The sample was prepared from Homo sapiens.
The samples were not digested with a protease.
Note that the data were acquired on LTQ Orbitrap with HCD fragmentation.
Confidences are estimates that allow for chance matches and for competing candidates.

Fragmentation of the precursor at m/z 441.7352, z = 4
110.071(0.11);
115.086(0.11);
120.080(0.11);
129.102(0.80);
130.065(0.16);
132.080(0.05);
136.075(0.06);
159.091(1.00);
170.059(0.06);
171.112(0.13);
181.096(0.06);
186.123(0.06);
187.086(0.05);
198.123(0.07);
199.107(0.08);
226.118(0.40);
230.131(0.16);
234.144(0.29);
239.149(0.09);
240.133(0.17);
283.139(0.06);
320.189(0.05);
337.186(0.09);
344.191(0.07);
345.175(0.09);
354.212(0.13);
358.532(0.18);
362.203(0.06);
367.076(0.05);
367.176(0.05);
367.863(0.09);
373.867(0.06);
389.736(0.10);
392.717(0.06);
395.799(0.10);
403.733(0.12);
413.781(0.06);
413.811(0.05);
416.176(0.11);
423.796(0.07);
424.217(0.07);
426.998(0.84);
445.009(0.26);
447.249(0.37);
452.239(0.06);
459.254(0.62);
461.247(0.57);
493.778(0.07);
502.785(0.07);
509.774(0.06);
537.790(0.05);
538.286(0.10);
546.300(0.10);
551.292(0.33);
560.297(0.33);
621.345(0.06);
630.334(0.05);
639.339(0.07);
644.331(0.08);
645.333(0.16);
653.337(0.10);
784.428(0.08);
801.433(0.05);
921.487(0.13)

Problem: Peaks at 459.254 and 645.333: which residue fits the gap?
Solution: Gap of 186.079 observed, consistent with residue mass 186.079 for tryptophan (W).

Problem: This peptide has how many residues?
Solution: The peptide has 15 residues.

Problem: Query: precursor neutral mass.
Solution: Result 1762.912 Da; calc: (m/z − 1.00728) × 4.

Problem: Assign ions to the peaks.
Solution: imm H (110.071), imm W (159.091), int PT-CO (171.112), int PT-H2O (181.096), int GK (186.123), int PQ-CO (198.123), int PT (199.107), int PQ (226.118), y4++ (230.131), y2 (234.144), b3-H2O (283.139), y3-H2O (344.191), y3-NH3 (345.175), int PQK (354.212), y3 (362.203), b10+++ (373.867), b7++ (392.717), b4 (416.176), b8-H2O++ (452.239), y4 (459.254), b8++ (461.247), b9++ (509.774), b10-H2O++ (551.292), b10++ (560.297), b11-H2O++ (644.331), y5 (645.333), b11++ (653.337), b7 (784.428), b8 (921.487)

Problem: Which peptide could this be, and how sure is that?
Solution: DGKDVLRHPTWPQKS - firm